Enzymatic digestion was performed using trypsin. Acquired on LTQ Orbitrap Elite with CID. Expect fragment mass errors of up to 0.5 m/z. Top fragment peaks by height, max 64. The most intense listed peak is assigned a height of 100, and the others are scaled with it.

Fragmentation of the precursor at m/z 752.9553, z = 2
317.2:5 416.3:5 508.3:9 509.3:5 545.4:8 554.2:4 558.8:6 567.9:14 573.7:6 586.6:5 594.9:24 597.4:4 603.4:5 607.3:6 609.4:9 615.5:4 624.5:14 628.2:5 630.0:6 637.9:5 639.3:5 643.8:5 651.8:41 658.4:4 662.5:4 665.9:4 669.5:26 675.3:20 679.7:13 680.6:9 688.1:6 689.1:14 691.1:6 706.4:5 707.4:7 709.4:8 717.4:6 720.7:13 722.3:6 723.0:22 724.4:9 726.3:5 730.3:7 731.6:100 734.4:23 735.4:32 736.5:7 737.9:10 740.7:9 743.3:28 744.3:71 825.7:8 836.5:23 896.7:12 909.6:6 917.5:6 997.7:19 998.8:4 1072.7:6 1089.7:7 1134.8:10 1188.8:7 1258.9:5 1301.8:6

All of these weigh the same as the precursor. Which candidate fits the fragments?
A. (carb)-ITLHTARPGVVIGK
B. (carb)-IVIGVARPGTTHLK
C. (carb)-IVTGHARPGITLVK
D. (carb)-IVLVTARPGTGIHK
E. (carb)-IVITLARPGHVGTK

Answer: A

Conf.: 0.85
Peak annotations: 317.2 -> y3 +IGK | 416.3 -> y4 +V | 669.5 -> y7 +PGV | 825.7 -> y8 +R | 896.7 -> y9 +A | 997.7 -> y10 +T | 1134.8 -> y11 +H | 567.9 -> y11^2 | 624.5 -> y12^2 +L | 675.3 -> y13^2 +T | 508.3 -> b4 | 609.4 -> b5 +T | 836.5 -> b7 +AR | 1089.7 -> b10 +PGV | 545.4 -> b10^2 | 1188.8 -> b11 +V | 594.9 -> b11^2 | 1301.8 -> b12 +I | 651.8 -> b12^2 | 662.5 -> b6-H2O | 1072.7 -> b10-NH3 | 744.3 -> p-H2O^2 | 998.8 -> y10 M+1